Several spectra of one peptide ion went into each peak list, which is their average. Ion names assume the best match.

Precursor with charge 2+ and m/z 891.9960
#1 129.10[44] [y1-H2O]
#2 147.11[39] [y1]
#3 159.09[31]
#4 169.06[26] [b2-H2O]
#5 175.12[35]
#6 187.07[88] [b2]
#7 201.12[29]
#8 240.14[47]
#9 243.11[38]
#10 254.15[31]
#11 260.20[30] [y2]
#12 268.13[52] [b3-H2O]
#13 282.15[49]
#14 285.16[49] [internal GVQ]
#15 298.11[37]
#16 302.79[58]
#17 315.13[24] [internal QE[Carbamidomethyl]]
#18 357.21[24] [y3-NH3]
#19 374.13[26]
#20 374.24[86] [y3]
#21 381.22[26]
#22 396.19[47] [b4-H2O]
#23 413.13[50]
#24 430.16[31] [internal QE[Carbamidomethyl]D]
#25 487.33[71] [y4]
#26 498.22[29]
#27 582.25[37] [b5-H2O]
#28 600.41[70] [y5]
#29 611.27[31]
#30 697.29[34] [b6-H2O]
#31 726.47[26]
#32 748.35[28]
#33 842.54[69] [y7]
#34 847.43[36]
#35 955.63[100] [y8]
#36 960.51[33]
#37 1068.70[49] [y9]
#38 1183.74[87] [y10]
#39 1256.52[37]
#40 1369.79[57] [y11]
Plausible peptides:
1. EGVQE[Carbamidomethyl]DILEILLNLK: firm, 98%
Mods: carbamidomethylation on E5
Molecular formula: C79H135N19O27
Calculated monoisotopic mass: 1781.9775 Da
Explained intensity: 62%
Species: Escherichia coli
Residues the ladder does not order: E1-G2, V3-Q4, E9-I10

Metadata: Source species: Escherichia coli. Which fragmentation method? HCD.